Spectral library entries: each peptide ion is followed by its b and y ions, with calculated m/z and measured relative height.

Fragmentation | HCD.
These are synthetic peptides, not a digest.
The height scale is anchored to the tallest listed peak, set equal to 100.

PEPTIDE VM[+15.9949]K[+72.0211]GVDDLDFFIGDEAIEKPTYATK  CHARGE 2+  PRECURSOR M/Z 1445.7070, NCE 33
247.11	18	b2
248.16	5	y2
319.20	10	y3
447.23	18	b3
482.26	13	y4
504.25	28	b4
583.31	7	y5
603.32	11	b5
680.36	100	y6
718.34	6	b6
808.46	36	y7
937.50	22	y8
1050.58	9	y9
1121.62	8	y10
1208.55	4	b10
1250.66	10	y11
1365.69	5	y12
1422.71	26	y13
1535.80	14	y14
1682.86	8	y15
1829.93	5	y16

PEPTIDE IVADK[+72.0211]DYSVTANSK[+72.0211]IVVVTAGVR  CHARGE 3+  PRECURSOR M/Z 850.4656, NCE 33
175.12	18	y1
213.16	24	b2
284.20	6	b3
331.21	11	y3
399.22	3	b4
402.25	13	y4
503.29	33	y5
582.79	3	b10²⁺
599.34	4	b5
602.36	41	y6
701.43	59	y7
714.37	6	b6
800.50	100	y8
877.43	8	b7
913.58	66	y9
964.46	5	b8
1063.53	8	b9
1113.70	13	y10
1164.58	4	b10
1200.73	12	y11
1235.62	3	b11
1314.77	11	y12
1436.69	6	b13

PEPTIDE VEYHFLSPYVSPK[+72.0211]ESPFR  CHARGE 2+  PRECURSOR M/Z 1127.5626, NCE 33
175.12	6	y1
229.12	8	b2
392.18	2	b3
419.24	6	y3
506.27	18	y4
529.24	41	b4
635.31	2	y5
676.31	38	b5
789.39	16	b6
810.41	1	b13²⁺
835.43	2	y6
876.43	9	b7
931.98	3	y15²⁺
932.48	22	y7
1013.51	1	y16²⁺
1019.52	24	y8
1118.58	9	y9
1136.54	2	b9
1235.61	1	b10
1281.65	8	y10
1378.70	100	y11
1465.73	70	y12
1578.82	47	y13
1725.88	27	y14
1862.94	2	y15

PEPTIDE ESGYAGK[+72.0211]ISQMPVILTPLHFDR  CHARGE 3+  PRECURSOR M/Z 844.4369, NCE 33
175.12	52	y1
217.08	7	b2
219.11	4	y3²⁺
274.10	11	b3
287.64	7	y4²⁺
290.15	8	y2
392.71	10	y6²⁺
437.17	6	b4
437.21	8	y3
443.23	7	y7²⁺
508.20	7	b5
574.27	23	y4
654.38	9	y11²⁺
765.34	8	b7
784.41	100	y6
823.93	26	b15²⁺
827.44	11	y14²⁺
878.43	7	b8
885.46	62	y7
998.54	55	y8
1093.52	7	b10
1111.63	33	y9
1210.69	8	y10
1224.56	10	b11
1307.75	90	y11
1438.79	14	y12
1653.88	7	y14

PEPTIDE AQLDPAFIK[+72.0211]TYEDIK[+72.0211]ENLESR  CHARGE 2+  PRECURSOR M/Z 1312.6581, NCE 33
175.12	18	y1
200.10	88	b2
262.15	32	y2
313.19	16	b3
391.19	15	y3
428.21	21	b4
504.28	9	y4
525.27	3	b5
596.30	19	b6
618.32	39	y5
743.37	37	b7
747.36	31	y6
856.46	18	b8
947.48	48	y7
1056.57	8	b9
1060.56	57	y8
1099.05	4	y17²⁺
1157.62	3	b10
1175.59	38	y9
1304.63	44	y10
1467.70	59	y11
1568.74	100	y12
1768.86	88	y13
1881.94	36	y14